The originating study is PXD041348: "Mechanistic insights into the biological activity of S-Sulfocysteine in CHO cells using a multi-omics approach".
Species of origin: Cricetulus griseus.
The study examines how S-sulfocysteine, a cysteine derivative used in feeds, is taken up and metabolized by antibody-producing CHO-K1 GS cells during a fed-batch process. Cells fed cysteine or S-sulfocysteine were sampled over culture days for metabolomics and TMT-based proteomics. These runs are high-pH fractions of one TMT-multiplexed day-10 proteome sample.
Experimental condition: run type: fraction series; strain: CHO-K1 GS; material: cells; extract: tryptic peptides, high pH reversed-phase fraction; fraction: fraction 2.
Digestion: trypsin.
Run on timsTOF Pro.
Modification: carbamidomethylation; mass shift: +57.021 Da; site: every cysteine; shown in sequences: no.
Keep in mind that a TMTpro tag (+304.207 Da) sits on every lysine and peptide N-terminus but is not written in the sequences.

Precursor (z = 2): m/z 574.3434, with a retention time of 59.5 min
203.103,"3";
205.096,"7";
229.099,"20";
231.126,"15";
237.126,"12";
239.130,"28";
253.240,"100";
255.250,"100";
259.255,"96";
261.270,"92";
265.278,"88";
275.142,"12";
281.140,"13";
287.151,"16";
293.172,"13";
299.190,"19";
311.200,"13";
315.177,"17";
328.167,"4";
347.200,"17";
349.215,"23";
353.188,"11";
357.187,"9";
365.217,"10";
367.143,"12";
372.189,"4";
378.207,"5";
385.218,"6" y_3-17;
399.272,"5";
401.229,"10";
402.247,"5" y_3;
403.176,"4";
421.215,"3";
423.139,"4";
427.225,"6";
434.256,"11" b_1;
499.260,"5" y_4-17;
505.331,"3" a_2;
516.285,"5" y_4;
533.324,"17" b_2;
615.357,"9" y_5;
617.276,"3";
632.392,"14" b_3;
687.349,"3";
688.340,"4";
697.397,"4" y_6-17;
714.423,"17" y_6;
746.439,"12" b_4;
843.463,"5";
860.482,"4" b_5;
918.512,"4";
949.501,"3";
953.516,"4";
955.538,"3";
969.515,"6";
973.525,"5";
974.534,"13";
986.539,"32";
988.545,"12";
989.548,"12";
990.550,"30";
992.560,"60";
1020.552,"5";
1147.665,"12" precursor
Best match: EVVNNIR
Confidence: 90%
Error: +3.6 ppm
Intensity explained: 11%
Backbone bonds with an ion: 5 of 6
Organism: Cricetulus griseus
Observed mass: 1146.672 Da